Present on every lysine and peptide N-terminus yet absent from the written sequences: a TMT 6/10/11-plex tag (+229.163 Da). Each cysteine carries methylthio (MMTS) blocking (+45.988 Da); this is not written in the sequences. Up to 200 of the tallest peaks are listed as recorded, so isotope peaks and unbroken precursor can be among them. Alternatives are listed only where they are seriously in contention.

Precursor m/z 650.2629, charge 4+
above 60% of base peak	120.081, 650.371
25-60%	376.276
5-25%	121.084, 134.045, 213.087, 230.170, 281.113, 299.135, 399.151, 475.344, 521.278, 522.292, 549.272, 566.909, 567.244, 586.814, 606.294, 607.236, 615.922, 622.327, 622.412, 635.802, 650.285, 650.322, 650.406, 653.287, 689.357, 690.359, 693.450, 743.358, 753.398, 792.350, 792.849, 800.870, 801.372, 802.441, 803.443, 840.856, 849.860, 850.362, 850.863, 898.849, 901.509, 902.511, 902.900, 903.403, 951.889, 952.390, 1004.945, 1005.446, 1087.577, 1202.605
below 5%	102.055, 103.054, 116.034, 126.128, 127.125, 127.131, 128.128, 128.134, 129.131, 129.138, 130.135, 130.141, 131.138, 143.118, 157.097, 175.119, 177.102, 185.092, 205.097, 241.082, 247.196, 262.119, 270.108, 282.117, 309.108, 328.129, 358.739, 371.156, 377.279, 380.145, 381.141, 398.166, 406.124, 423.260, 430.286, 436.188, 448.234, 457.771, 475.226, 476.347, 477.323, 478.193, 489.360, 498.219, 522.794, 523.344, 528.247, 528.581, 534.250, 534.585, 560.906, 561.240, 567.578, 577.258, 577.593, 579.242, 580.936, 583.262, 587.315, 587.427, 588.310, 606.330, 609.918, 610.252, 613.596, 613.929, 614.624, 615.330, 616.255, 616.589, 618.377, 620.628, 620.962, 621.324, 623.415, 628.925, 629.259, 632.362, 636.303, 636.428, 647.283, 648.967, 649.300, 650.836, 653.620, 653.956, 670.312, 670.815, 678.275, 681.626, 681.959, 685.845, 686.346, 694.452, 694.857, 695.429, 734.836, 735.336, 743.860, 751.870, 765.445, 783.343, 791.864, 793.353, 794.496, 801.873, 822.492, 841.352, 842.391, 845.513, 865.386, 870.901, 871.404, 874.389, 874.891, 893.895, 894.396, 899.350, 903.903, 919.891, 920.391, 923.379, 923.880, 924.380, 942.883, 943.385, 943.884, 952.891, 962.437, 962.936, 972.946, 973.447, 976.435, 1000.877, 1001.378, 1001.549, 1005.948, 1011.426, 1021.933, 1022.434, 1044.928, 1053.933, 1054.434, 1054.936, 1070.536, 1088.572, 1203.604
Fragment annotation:
immonium E: 102.055
y1-H2O: 116.034
immonium F: 120.081
immonium F 13C: 121.084
tag reporter: 126.128
tag reporter: 127.125
tag reporter: 127.131
tag reporter: 128.128
tag reporter: 128.134
tag reporter: 129.131
tag reporter: 129.138
tag reporter: 130.135
tag reporter: 130.141
tag reporter: 131.138
y1: 134.045
tag ion: 230.170
int(GFG): 262.119
y2: 281.113
y2 13C: 282.117
b2²⁺: 358.739
b3²⁺: 423.260
b4-H3PO4²⁺: 457.771
b5-H3PO4²⁺: 522.292
b5-H3PO4²⁺ 13C: 522.794
b6-H3PO4²⁺: 586.814
b6-H3PO4²⁺ 13C: 587.315
b1: 587.427
b6²⁺: 635.802
b6²⁺ 13C: 636.303
b7-H3PO4²⁺: 670.312
b7-H3PO4²⁺ 13C: 670.815
b8-H3PO4²⁺: 734.836
b8-H3PO4²⁺ 13C: 735.336
b9-H3PO4²⁺: 792.350
b9-H3PO4²⁺ 13C: 792.849
b9-H3PO4²⁺ 13C2: 793.353
b3: 845.513
b10-H3PO4²⁺: 849.860
b10-H3PO4²⁺ 13C: 850.362
b10-H3PO4²⁺ 13C2: 850.863
b10²⁺: 898.849
b10²⁺ 13C: 899.350
b11-H3PO4²⁺: 923.379
b11-H3PO4²⁺ 13C: 923.880
b11-H3PO4²⁺ 13C2: 924.380
b12-H3PO4²⁺: 951.889
b12-H3PO4²⁺ 13C: 952.390
b12-H3PO4²⁺ 13C2: 952.891
b12²⁺: 1000.877
b12²⁺ 13C: 1001.378
b14-H3PO4²⁺: 1053.933
b14-H3PO4²⁺ 13C: 1054.434
b14-H3PO4²⁺ 13C2: 1054.936
Top candidate: KEES(+79.97)EES(+79.97)EDDM(+15.99)GFGLFD [99%]
Molecular formula: C98[13C]8H160N20[15N]2O47P2S
Mass error: +0.5 ppm
Matched intensity: 34%
Cleavages seen: 8 of 16
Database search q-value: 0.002
From protein: Large ribosomal subunit protein P1 (Rplp1, P47955)
Residues: 98-114
Precursor neutral mass: 2597.022 Da
Residues the ladder does not order: S4-E6, S7-D10, M11-G12, F13-L15

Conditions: Species: Mus musculus. Digested with trypsin. MS instrument: Orbitrap Fusion Lumos.